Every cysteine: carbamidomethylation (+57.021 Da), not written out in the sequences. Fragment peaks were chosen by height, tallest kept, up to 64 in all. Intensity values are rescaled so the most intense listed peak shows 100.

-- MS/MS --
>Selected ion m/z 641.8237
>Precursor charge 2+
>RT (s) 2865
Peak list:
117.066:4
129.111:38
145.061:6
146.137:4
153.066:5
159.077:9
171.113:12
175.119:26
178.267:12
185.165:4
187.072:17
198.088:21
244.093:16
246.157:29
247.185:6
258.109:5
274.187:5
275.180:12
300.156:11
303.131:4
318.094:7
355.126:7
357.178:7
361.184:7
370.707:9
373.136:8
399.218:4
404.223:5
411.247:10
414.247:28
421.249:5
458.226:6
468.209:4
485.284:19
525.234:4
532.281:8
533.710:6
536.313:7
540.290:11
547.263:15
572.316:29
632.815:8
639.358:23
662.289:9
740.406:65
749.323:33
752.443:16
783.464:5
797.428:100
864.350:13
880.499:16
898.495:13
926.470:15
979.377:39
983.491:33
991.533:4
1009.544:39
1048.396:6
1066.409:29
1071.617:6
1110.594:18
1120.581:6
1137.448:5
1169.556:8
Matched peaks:
y1	175.12
y2	246.16
y4	414.25
y5	485.28
y6	572.32
y8	740.41
y8^2	370.71
y9	797.43
y9^2	399.22
y10	926.47
y11	983.49
y13	1169.56
b2	171.11
b3	300.16
b4	357.18
b5-H2O	468.21
b6-H2O	525.23
prec-H2O^2	632.82
int. AS	159.08
int. GE	187.07
int. GEG	244.09
int. GEGE	373.14
Best hit: LGEGEGPASAPAAR (almost certain, 99%)
Modifications: none
Calculated monoisotopic mass: 1281.6313 Da
Error: +1.2 ppm
Cleavages seen: 11 of 13
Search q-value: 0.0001
Species: Rhizobium etli
Residues the ladder does not order: P7-A8, P11-A12

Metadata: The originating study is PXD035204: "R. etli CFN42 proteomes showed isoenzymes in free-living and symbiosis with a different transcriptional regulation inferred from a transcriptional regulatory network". Material from Rhizobium etli CFN 42 was analysed. The sample: strain: CFN42; material: free-living cells; setting: free-living culture; time: 6 h growth; medium: minimal medium with ammonium chloride and succinate. Cleaved with trypsin. Spectra from LTQ, fragmentation method HCD.